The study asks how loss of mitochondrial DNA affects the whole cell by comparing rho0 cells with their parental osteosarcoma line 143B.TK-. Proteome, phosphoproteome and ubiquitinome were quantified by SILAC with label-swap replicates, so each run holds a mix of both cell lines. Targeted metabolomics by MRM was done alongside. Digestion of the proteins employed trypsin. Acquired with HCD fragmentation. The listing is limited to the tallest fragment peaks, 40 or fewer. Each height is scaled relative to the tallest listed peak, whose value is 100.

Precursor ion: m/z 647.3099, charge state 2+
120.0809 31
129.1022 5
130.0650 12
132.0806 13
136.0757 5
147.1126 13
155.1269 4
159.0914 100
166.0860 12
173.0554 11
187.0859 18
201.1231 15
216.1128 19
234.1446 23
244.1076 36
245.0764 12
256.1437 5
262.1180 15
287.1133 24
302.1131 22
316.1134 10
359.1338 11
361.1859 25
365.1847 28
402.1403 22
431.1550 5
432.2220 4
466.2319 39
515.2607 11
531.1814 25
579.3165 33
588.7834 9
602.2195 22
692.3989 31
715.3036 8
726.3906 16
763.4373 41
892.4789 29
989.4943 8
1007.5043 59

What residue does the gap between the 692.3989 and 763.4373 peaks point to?
Here the gap is 71.0384, a match for alanine (A) with its residue mass of 71.0371.

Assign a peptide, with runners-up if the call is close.
(+43.01)-GWDEALLTMSK (high)

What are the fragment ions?
  147.1126 y1
  234.1446 y2
  365.1847 y3
  466.2319 y4
  579.3165 y5
  692.3989 y6
  763.4373 y7
  892.4789 y8
  1007.5043 y9
  287.1133 b2
  402.1403 b3
  531.1814 b4
  602.2195 b5
  715.3036 b6
  129.1022 y1-H2O
  989.4943 y9-H2O
  588.7834 y10-NH3(2+)
  245.0764 internal DE
  302.1131 internal WD
  316.1134 internal DEA
  431.1550 internal WDE
  159.0914 immonium W

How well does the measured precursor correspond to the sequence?
Compared with the calculated m/z (647.3108), the error amounts to -1.4 ppm.